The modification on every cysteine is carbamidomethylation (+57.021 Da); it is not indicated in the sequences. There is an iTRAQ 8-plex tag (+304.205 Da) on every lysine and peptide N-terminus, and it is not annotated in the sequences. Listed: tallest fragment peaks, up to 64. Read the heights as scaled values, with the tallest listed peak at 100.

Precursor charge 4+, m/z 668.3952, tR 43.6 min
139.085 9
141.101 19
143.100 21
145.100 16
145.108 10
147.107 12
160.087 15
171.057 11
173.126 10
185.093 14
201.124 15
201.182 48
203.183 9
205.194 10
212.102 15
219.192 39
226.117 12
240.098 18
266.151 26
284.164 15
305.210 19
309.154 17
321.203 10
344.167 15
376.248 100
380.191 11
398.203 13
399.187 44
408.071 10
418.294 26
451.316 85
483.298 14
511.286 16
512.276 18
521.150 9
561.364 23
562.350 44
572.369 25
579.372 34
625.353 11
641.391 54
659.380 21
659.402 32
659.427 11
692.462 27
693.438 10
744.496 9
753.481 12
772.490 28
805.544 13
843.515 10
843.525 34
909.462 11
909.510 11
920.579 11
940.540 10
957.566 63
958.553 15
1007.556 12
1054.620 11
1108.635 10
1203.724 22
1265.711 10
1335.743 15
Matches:
1. APVSLANPAGTALPSVDLLQK [0.99]
Modifications: only the fixed ones | Formula: C106[13C]14H204N30[15N]2O35 | Theoretical neutral mass: 2669.5577 Da | Precursor error: -2.3 ppm | Matched intensity: 60% | Observed mass: 2669.552 Da
Assigned peaks:
139.085 9 none
141.101 19 none
143.100 21 none
145.100 16 none
145.108 10 none
147.107 12 none
160.087 15 none
171.057 11 none
173.126 10 internal SL-28
185.093 14 internal PS
201.124 15 internal SL
201.182 48 none
203.183 9 none
205.194 10 none
212.102 15 internal NP
219.192 39 none
226.117 12 internal PAG
240.098 18 none
266.151 26 none
284.164 15 none
305.210 19 whole tag
309.154 17 none
321.203 10 none
344.167 15 none
376.248 100 b1
380.191 11 none
398.203 13 internal PAGTA
399.187 44 internal PSVD
408.071 10 none
418.294 26 none
451.316 85 y1
483.298 14 none
511.286 16 internal PAGTAL
512.276 18 none
521.150 9 none
561.364 23 y2-18
562.350 44 y2-17
572.369 25 b3
579.372 34 y2
625.353 11 internal PSVDLL
641.391 54 b4-18
659.380 21 none
659.402 32 b4
659.427 11 none
692.462 27 y3
693.438 10 none
744.496 9 a5
753.481 12 none
772.490 28 b5
805.544 13 y4
843.515 10 none
843.525 34 b6
909.462 11 none
909.510 11 none
920.579 11 y5
940.540 10 b7-17
957.566 63 b7
958.553 15 none
1007.556 12 none
1054.620 11 b8
1108.635 10 b9-17
1203.724 22 y8
1265.711 10 b11-18
1335.743 15 none

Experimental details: The biological material was derived from Mus musculus. enzyme=trypsin. The instrument was TripleTOF 5600.